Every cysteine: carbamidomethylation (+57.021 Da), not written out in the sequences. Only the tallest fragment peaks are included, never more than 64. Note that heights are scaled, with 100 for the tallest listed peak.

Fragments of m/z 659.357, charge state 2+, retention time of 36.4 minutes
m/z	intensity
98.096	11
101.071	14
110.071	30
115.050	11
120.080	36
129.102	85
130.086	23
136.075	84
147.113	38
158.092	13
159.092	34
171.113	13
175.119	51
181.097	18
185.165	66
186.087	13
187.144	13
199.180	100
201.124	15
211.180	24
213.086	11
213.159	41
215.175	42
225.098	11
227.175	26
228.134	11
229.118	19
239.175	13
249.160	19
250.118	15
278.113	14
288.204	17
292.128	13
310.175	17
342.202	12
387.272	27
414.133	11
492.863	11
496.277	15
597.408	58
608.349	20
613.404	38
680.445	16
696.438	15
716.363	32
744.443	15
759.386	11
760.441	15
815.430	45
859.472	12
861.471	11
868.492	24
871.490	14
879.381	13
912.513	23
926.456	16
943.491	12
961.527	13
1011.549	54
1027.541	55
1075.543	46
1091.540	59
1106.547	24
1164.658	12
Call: LIDTDM[+15.9949]P[+15.9949]IVIR
Match probability: 0.40
Observed mass: 1316.699 Da
What each peak is:
- a2, 199.180
- y9, 1091.540
- y9-CH4SO, 1027.541
- y1, 175.119
- y5, 613.404
- y3, 387.272
- b2, 227.175
- y8-CH4SO, 912.513
- y2, 288.204
- y6-CH4SO, 696.438
- y6, 760.441
- y1-NH3, 158.092
- b3, 342.202

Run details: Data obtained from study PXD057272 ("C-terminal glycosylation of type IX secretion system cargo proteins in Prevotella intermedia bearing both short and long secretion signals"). Species of origin: Prevotella intermedia ATCC 25611 = DSM 20706. Sample conditions: strain: ATCC 25611; medium: brain-heart infusion and tryptic soy broth with hemin, vitamin K and cysteine; time: 24 h growth. Proteins were proteolysed with trypsin. Spectrometer: Orbitrap Fusion Lumos.